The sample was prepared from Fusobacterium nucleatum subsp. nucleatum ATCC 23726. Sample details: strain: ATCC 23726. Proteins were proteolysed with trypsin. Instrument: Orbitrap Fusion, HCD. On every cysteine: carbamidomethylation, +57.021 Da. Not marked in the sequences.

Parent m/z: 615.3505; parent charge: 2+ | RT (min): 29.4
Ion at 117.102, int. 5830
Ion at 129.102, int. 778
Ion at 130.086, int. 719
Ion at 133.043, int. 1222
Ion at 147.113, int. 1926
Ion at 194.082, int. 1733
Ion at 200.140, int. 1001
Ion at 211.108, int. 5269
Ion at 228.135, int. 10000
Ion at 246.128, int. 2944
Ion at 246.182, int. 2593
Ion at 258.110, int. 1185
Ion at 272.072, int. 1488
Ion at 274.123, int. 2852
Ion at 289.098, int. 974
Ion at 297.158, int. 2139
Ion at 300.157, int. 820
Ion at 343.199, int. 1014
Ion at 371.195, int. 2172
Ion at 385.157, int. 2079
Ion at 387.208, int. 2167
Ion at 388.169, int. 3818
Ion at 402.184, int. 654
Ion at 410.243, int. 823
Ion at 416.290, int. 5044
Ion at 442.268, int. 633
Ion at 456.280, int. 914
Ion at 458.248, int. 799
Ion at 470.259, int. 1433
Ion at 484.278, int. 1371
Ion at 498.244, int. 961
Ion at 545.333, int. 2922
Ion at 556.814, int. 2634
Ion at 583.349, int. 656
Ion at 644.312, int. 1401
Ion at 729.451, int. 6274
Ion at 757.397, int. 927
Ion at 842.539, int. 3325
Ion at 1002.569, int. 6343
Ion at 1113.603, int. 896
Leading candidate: VQCLIAEGLVK
Certainty: firm
Mods: only the fixed ones; Chemical formula: C54H96N14O16S; Intensity explained: 75%; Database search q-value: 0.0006
Ion assignments: y1 = 147.11, y2 = 246.18, y4 = 416.29, y5 = 545.33, y7 = 729.45, y8 = 842.54, y9 = 1002.57, b2 = 228.14, b3 = 388.17, y1-H2O = 129.10, y1-NH3 = 130.09, y10-NH3 = 1113.60, y10-H2O(2+) = 556.81, b2-NH3 = 211.11, a2 = 200.14, internal-CL-CO = 246.13, internal-AEG = 258.11, internal-CL = 274.12, internal-QC = 289.10, internal-EGL = 300.16, internal-IAEG = 371.20, internal-CLI = 387.21, internal-QCL = 402.18, internal-CLIA = 458.25, immonium C(cam) = 133.04